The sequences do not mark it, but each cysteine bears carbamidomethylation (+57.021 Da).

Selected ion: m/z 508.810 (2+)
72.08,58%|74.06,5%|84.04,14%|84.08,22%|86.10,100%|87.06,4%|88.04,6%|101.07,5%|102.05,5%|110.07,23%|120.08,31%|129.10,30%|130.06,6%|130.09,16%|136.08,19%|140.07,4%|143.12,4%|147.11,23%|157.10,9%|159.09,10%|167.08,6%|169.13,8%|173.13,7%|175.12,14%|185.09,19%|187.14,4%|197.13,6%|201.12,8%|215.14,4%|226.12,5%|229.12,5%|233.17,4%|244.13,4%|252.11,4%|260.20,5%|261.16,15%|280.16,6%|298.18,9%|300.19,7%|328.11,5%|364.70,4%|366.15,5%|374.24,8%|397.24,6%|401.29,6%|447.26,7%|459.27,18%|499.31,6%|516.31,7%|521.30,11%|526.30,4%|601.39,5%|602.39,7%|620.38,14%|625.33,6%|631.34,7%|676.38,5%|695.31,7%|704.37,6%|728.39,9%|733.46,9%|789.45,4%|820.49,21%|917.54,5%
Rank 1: VPSIVFLNK
Confidence: 99%
Competing matches: -
Modifications: none
Chemical formula: C49H81N11O12
Bonds covered: 8 of 8
Protein: FusA (MEDL_41049, A0A8S3T2H5)
Species: Mytilus edulis
Precursor neutral mass: 1015.605 Da
Matched peaks:
72.08,58% [Imm-V]|74.06,5% [n/a]|84.04,14% [n/a]|84.08,22% [Imm-K-NH3]|86.10,100% [Imm-L/I]|87.06,4% [Imm-N]|88.04,6% [n/a]|101.07,5% [n/a]|102.05,5% [n/a]|110.07,23% [n/a]|120.08,31% [Imm-F]|129.10,30% [y(1)-H2O]|130.06,6% [n/a]|130.09,16% [y(1)-NH3]|136.08,19% [n/a]|140.07,4% [n/a]|143.12,4% [n/a]|147.11,23% [y(1)]|157.10,9% [int. PS-CO]|159.09,10% [n/a]|167.08,6% [int. PS-H2O]|169.13,8% [a(2)]|173.13,7% [int. SI-CO]|175.12,14% [n/a]|185.09,19% [int. PS]|187.14,4% [n/a]|197.13,6% [b(2)]|201.12,8% [int. SI]|215.14,4% [n/a]|226.12,5% [n/a]|229.12,5% [n/a]|233.17,4% [n/a]|244.13,4% [y(2)-NH3]|252.11,4% [n/a]|260.20,5% [n/a]|261.16,15% [y(2)]|280.16,6% [int. PSI-H2O]|298.18,9% [int. PSI]|300.19,7% [int. SIV]|328.11,5% [n/a]|364.70,4% [n/a]|366.15,5% [n/a]|374.24,8% [y(3)]|397.24,6% [b(4)]|401.29,6% [n/a]|447.26,7% [int. SIVF]|459.27,18% [y(8)²⁺]|499.31,6% [n/a]|516.31,7% [n/a]|521.30,11% [y(4)]|526.30,4% [n/a]|601.39,5% [n/a]|602.39,7% [n/a]|620.38,14% [y(5)]|625.33,6% [n/a]|631.34,7% [n/a]|676.38,5% [n/a]|695.31,7% [n/a]|704.37,6% [n/a]|728.39,9% [n/a]|733.46,9% [y(6)]|789.45,4% [n/a]|820.49,21% [y(7)]|917.54,5% [y(8)]
Probably co-isolated: HNNLTDVPDDILR, 3+, precursor 507.93. Ions: 175.12 y(1), 252.11 b(2), 366.15 b(3), 401.29 y(3), 516.31 y(4), 631.34 y(5), 695.31 b(6), 728.39 y(6)

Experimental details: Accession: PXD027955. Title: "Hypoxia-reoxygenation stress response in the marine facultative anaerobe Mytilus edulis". The sample comes from Mytilus edulis. Experimental condition: material: digestive gland mitochondria; extract: phosphoprotein enrichment; treatment: normoxic control. The enzyme used for digestion was trypsin. Tandem mass spectra were obtained on Q Exactive.